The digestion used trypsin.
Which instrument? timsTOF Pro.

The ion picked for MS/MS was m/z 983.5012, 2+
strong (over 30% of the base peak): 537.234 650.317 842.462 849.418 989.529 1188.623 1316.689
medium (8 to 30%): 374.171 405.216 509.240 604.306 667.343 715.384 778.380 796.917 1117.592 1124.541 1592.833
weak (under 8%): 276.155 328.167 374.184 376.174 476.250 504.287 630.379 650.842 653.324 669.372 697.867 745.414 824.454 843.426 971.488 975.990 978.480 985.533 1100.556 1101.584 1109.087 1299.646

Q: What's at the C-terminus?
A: The residue is lysine (K).

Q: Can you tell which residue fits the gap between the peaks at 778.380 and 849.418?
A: The peaks are 71.038 apart, matching alanine (A) with residue mass 71.037.

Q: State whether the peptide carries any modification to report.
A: Yes, it bears cyclisation to pyroglutamate on the N-terminus.

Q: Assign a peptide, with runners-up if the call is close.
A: [Gln->pyro-Glu]-QYVYLQAQFPDQLLEK - 99%

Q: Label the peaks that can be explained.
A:
mz,ion
537.234,b4
842.462,y7
989.529,y8
650.317,b5
849.418,b7
1316.689,y11
1188.623,y10
1124.541,b9
715.384,y12++
374.171,b3
1592.833,y13
1117.592,y9
509.240,a4
778.380,b6
405.216,internal-YLQ
796.917,y13++
1100.556,y9-NH3
1299.646,y11-NH3
630.379,y5
476.250,internal-YLQA
276.155,y2
824.454,y7-H2O
745.414,y6

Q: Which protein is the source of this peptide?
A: Uncharacterized protein (A0A8C9XGN0, Sander lucioperca), residues 105 to 120 (shared; other genes: 8).

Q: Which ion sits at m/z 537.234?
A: The peak at m/z 537.234 belongs to b4, i.e. the first 4 residues (QYVY), charge 1+.